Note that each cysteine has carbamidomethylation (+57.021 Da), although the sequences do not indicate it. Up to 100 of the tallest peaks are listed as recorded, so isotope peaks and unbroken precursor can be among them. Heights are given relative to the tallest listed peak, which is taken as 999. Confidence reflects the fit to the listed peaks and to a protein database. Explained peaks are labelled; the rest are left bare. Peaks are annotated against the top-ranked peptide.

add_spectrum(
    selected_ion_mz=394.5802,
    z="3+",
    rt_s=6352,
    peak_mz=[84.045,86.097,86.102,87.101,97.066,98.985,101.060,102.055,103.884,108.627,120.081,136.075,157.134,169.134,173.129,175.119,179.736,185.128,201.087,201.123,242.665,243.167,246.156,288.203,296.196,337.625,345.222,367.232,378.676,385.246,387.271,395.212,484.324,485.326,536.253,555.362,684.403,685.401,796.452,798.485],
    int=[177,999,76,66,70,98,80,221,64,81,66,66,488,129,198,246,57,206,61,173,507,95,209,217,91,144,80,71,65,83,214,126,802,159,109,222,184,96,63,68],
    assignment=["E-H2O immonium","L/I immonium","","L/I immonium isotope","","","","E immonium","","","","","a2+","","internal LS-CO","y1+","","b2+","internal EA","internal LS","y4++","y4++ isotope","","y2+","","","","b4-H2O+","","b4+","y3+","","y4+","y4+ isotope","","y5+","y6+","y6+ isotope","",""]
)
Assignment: AILSLEAPVLR (0.99)
Modified residues: none | Elemental formula: C54H96N14O15 | Monoisotopic mass: 1180.7180 Da | Mass error: +0.7 ppm | Matched intensity: 76% | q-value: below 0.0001 | From protein: Pyruvate dehydrogenase (E1 subunit beta) (BATR1942_05065, A0ABN3ZBK5) | Position in protein: 281-291 | Observed mass: 1180.719 Da

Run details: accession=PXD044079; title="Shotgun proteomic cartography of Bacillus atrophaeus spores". Species of origin: Bacillus atrophaeus ATCC 9372. Experimental condition: strain: ATCC 9372; material: spores; extract: SDS-PAGE single band, trypsin digest. The protein sample was treated with trypsin for digestion. Acquired on Q Exactive HF.